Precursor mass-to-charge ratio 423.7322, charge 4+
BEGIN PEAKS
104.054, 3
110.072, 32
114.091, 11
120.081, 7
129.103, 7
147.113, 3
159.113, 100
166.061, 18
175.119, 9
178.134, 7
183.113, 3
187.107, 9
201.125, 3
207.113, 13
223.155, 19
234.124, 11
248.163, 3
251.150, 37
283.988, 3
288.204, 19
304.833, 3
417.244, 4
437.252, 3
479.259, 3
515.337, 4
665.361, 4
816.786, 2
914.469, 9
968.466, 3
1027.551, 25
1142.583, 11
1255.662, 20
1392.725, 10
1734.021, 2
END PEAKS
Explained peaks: 110.07 = imm. H, 159.11 = a2, 175.12 = y1, 187.11 = b2, 223.16 = int. LH-CO, 251.15 = int. LH, 288.20 = y2, 417.24 = y3, 437.25 = b4, 479.26 = int. LHID, 665.36 = b6, 914.47 = y7, 1027.55 = y8, 1142.58 = y9, 1255.66 = y10, 1392.73 = y11
Rank 1: SVLHIDLPERDELR
Conf.: 99%
Chemical formula: C73H122N22O24 | Calculated mass: 1690.9002 Da | Precursor error: -0.3 ppm | Bonds covered: 9 of 13 | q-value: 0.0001 | Protein match: Transcriptional regulator CtsR (ctsR, P37568) | Protein positions: 127-140 | Measured neutral mass: 1690.900 Da | Order taken from the database: S1-V2, P8-D11

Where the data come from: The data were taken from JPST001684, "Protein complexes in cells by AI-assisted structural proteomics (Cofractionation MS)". The sample was taken from Bacillus subtilis subsp. subtilis str. 168. Experimental condition: strain: 168. Cleaved with trypsin. Mass spectrometer: Q Exactive.